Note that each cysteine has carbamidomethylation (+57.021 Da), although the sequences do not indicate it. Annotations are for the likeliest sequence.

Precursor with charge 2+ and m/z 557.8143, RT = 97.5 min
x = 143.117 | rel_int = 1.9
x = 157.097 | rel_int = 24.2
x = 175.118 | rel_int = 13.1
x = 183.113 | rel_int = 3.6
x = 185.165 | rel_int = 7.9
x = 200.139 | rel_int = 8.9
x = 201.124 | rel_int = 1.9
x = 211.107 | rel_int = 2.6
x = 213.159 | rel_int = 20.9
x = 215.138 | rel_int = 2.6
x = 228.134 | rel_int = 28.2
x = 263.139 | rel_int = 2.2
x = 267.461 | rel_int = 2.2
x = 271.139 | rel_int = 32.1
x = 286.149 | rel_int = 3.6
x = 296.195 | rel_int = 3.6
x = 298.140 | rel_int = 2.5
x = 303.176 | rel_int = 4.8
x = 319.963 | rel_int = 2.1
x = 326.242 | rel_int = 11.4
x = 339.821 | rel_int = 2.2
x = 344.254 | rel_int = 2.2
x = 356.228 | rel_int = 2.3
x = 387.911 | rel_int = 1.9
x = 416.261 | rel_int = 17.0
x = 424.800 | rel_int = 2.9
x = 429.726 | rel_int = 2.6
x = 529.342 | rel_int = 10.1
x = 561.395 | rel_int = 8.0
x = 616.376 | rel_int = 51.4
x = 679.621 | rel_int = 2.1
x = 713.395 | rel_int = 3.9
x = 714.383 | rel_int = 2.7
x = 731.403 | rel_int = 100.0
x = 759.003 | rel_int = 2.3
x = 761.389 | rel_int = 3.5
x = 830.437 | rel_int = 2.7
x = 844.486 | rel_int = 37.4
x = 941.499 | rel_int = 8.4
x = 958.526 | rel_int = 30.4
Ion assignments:
* 157.097 = b1
* 175.118 = y1
* 183.113 = int. SI-18
* 200.139 = int. NI-28
* 201.124 = int. SI
* 228.134 = int. NI
* 271.139 = b2
* 286.149 = y2-17
* 303.176 = y2
* 356.228 = a3
* 416.261 = y3
* 529.342 = y4
* 616.376 = y5
* 713.395 = y6-18
* 731.403 = y6
* 844.486 = y7
* 941.499 = y8-17
* 958.526 = y8
Peptide: [Carbamyl]-LNIDSIIQR (confidence 0.99)
Mods: carbamylation on the N-terminus | Calculated mass: 1113.6142 Da | Share of listed intensity explained: 80% | Protein: Serine/threonine-protein phosphatase PP1-gamma catalytic subunit (PPP1CC, P36873) | Location: 7-15 | Precursor neutral mass: 1113.614 Da

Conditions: The sample is from Homo sapiens. Recorded for this sample: strain: NB4; material: cells; medium: RPMI-1640; method: label-free nanoLC-MS/MS, Q Exactive, Top10 HCD. The peptides come from proteins digested with trypsin. Note that fragmentation was by HCD.